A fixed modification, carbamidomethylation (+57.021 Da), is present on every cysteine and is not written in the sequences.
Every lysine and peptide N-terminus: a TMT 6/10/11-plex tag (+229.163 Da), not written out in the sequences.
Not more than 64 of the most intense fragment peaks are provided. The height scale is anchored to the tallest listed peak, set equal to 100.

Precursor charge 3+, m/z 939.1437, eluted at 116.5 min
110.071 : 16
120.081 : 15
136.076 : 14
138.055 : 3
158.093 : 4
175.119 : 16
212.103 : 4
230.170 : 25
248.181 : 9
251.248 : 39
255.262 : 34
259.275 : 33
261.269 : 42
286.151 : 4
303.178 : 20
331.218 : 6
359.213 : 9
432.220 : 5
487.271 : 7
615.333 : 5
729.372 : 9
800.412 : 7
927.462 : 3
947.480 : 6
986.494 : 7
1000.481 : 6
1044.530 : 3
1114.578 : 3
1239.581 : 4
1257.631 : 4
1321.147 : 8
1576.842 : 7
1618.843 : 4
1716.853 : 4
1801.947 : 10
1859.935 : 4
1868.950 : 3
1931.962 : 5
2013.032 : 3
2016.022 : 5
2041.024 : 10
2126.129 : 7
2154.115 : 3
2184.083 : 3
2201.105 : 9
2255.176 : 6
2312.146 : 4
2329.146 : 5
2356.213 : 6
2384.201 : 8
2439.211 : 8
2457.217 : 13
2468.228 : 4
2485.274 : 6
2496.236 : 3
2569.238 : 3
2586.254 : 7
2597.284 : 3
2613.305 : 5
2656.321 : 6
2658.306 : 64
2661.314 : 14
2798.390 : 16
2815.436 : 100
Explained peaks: {"p": 2815.436, "whole tag": 230.170, "immonium H": 110.071, "immonium F": 120.081, "immonium Y": 136.076, "y20": 2457.217, "y18": 2201.105, "b1": 359.213, "b4": 729.372, "y20-H2O": 2439.211, "b5": 800.412, "b2": 487.271, "y13": 1576.842, "b6": 947.480, "a1": 331.218, "y19": 2329.146, "y16": 2016.022, "b3": 615.333, "y19-NH3": 2312.146, "b8": 1239.581, "y18-NH3": 2184.083, "y15": 1868.950}
First choice: EQQNAFYEILHLPNLTEEQRN
How sure: 75%
Alternative assignments: none found
Precursor neutral mass: 2814.409 Da

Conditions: The sample comes from Mus musculus. Protein digestion was performed with trypsin. Instrument used: Orbitrap Exploris 480.